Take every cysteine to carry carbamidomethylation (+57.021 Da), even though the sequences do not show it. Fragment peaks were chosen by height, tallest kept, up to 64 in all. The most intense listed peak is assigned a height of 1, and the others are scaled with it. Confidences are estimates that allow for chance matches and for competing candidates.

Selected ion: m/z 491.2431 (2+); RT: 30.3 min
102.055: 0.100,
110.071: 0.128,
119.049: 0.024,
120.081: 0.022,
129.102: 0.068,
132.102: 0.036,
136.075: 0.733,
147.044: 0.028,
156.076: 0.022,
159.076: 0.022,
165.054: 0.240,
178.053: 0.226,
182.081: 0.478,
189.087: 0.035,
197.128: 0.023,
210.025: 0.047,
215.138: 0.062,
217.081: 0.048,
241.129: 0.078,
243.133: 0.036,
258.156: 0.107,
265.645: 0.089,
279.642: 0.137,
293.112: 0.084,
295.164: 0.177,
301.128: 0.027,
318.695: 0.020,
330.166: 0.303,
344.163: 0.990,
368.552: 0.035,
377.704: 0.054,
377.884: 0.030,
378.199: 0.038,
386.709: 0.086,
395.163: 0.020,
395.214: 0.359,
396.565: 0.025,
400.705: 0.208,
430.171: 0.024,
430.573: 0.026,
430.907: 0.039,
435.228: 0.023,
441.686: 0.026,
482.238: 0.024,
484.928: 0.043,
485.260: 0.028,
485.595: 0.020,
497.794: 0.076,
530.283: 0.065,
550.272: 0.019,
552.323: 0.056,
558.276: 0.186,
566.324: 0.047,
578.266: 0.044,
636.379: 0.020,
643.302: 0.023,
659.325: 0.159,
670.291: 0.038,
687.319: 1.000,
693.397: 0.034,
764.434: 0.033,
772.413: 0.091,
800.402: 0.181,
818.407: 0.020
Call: TRHYELY
Match confidence: 0.98
Monoisotopic mass: 980.4716 Da
Precursor error: +0.1 ppm
Cleavages seen: 5 of 6
Specificity: one end was not made by the enzyme
Order taken from the database: T1-R2
Assignments:
imm. E	102.055
imm. H	110.071
imm. Y	136.075
y1	182.081
internal EL-CO	215.138
b2-NH3	241.129
internal EL	243.133
b2	258.156
b4^2	279.642
internal YE	293.112
y2	295.164
internal HY	301.128
b5^2	344.163
b3	395.214
b6^2	400.705
internal HYE	430.171
p-H2O^2	482.238
a4	530.283
b4	558.276
a5	659.325
b5-NH3	670.291
b5	687.319
a6	772.413
b6	800.402

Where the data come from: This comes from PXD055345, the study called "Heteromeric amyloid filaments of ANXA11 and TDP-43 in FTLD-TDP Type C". The sample material stems from Homo sapiens. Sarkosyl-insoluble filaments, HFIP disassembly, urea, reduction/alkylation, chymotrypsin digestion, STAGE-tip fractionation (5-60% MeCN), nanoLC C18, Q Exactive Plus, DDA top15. Recorded for this sample: material: prefrontal cortex, sarkosyl-insoluble filament extract; clinical group: FTLD-TDP type C; extract: sarkosyl-insoluble, chymotrypsin digest; fraction: 1. enzyme=chymotrypsin. For these measurements the instrument was Q Exactive Plus and fragmentation was done by HCD.